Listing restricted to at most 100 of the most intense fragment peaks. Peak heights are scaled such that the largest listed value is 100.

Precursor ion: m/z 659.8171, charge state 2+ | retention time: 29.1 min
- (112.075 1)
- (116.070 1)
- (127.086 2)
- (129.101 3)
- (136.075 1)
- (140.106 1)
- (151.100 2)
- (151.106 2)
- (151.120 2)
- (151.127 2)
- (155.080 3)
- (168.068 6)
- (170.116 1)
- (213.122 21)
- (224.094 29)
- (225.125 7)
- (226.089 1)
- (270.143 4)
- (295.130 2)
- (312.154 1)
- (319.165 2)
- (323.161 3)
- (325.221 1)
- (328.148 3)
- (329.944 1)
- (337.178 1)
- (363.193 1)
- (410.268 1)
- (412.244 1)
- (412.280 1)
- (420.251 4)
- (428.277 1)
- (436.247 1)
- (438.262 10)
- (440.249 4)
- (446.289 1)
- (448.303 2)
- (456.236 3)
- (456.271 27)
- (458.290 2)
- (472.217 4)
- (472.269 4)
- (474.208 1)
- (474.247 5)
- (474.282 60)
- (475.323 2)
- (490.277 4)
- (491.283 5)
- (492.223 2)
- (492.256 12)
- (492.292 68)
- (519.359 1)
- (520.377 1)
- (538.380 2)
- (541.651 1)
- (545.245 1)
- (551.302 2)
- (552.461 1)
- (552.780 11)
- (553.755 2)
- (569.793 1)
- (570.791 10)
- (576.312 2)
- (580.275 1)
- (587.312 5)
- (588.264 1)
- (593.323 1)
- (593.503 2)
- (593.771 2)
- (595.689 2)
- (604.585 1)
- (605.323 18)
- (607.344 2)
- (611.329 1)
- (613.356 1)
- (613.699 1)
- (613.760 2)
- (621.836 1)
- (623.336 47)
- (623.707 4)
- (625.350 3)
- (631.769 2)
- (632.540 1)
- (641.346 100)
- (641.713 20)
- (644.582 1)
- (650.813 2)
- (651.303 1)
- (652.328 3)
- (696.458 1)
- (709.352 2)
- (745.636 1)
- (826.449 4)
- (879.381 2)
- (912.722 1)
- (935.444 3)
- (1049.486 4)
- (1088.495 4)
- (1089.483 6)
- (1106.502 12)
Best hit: no peptide assigned

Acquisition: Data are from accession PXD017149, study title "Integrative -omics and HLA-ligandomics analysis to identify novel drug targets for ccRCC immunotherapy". Sample origin: Homo sapiens. Protease: none. Spectra were acquired by HCD fragmentation; the instrument was LTQ Orbitrap.